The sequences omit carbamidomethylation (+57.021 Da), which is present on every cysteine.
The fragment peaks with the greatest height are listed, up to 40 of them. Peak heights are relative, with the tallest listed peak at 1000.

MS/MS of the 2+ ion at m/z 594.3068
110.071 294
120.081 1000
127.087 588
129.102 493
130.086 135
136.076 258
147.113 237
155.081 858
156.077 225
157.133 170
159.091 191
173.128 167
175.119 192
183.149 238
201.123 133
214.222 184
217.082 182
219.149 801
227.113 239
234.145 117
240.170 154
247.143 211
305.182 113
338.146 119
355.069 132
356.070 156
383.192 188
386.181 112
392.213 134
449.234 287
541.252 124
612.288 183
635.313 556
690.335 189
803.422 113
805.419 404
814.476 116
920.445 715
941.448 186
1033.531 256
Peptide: GPIDGIWGSASK, probability 99%
Calculated monoisotopic mass: 1186.5982 Da
Share of listed intensity explained: 49%
Bonds covered: 9 of 11
Order not shown by the fragments: G1-P2, G5-I6
Labelled peaks: 155.08 = b(2); 920.45 = y(9); 127.09 = a(2); 635.31 = y(6); 129.10 = y(1)-18; 805.42 = y(8); 449.23 = y(5); 1033.53 = y(10); 147.11 = y(1); 159.09 = imm. W; 383.19 = b(4); 240.17 = a(3); 130.09 = y(1)-17; 392.21 = y(4); 234.15 = y(2); 305.18 = y(3)

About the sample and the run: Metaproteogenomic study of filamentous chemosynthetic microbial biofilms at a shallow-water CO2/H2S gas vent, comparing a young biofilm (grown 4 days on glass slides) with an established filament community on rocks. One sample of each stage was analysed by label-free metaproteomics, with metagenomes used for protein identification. Conditions of this sample: organism: microbial mat metagenome (Epsilon- and Gammaproteobacteria); material: filamentous microbial biofilm; setting: shallow-water marine gas vent, about 3 m depth; extract: total protein, Laemmli buffer and urea, in-gel trypsin digest; method: label-free nanoLC-MS/MS, C18, Q Exactive HF, data-dependent acquisition. Enzyme used for proteolysis: trypsin.